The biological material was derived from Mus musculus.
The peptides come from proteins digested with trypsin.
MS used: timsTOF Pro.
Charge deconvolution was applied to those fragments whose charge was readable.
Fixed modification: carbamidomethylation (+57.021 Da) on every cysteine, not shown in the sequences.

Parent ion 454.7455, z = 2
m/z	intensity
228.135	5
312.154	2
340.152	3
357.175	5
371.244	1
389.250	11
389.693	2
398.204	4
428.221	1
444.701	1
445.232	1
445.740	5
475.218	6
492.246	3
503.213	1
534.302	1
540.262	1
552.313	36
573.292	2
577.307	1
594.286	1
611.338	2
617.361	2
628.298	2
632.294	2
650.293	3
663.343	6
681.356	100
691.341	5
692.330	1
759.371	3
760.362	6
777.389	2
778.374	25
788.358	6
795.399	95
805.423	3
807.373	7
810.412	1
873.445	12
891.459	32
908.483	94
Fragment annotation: nothing assigned
Leading candidate: not identified